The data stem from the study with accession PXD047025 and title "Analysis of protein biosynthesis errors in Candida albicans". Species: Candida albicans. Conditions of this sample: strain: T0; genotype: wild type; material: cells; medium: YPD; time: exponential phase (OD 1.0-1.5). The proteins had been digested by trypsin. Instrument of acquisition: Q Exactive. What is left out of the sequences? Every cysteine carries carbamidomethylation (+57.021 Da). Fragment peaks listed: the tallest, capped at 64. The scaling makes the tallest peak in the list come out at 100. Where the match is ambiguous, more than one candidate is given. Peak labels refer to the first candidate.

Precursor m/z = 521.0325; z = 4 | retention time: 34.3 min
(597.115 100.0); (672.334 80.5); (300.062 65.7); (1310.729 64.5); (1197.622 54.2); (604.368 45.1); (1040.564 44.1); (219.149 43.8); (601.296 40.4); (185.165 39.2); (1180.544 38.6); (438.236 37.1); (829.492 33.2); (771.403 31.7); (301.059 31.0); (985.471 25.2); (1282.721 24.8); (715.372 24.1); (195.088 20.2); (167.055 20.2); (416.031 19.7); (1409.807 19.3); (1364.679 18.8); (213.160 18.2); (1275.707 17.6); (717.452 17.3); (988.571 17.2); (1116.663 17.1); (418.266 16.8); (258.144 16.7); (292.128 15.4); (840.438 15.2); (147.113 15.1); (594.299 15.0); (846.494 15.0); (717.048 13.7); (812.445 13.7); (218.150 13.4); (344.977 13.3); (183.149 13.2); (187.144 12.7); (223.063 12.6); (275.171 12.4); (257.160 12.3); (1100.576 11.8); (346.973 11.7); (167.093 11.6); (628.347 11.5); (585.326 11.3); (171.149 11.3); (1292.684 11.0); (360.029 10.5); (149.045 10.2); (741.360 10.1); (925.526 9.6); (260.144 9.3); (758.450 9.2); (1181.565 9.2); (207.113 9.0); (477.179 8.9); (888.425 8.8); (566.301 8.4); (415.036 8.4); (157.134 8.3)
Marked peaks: 672.334 y5, 1197.622 b10, 601.296 y4, 185.165 a2, 438.236 y3, 771.403 y6, 213.160 b2, 258.144 y2-17, 147.113 y1, 275.171 y2, 257.160 y2-18, 1100.576 b9
Possible identities: {"LVTYHKQTEPIVAYYQK": "99%"}
Elemental formula: C98H149N23O27 | Mass error: +0.8 ppm | Backbone bonds with an ion: 9 of 16 | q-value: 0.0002 | Taxon: Candida albicans | Neutral mass: 2080.101 Da | Residues whose order the peaks leave open: L1-V2, T3-E9
Likely interfering peptide: FVGHKGDVLSVSIAK, charge 3, m/z 519.63; its peaks: 218.150 y2, 418.266 y4, 604.368 y6, 717.452 y7, 840.438 b8, 988.571 y10, 1116.663 y11, 1409.807 y14